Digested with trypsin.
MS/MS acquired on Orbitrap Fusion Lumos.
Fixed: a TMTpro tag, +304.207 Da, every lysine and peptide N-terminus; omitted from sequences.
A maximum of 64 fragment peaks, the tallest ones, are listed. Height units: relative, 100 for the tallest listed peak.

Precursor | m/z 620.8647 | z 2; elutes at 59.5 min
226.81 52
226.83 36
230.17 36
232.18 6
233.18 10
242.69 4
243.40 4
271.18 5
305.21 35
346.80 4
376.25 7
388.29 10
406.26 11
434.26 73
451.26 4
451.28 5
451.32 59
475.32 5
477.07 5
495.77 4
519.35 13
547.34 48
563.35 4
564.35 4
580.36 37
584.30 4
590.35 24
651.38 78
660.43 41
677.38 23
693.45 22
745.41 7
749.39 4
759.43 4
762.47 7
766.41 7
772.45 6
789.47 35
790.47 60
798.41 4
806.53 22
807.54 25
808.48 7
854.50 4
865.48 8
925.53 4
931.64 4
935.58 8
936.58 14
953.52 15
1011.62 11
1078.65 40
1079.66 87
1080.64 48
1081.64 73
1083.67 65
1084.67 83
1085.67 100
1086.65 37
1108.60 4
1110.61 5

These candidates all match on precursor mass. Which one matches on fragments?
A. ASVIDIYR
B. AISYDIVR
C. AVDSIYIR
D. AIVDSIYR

C - AVDSIYIR. b and y ions matched: 4 for A, 2 for B, 11 for C and 4 for D.

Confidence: 0.99
Peak labels: y(3) 451.26, y(4) 564.35, y(5) 651.38, y(6) 766.41, y(7) 865.48, b(1) 376.25, b(2) 475.32, b(3) 590.35, b(4) 677.38, b(5) 790.47, b(6) 953.52, y(2)-NH3 271.18, y(6)-NH3 749.39, b(5)-H2O 772.45, a(5) 762.47, a(6) 925.53, tag ion 305.21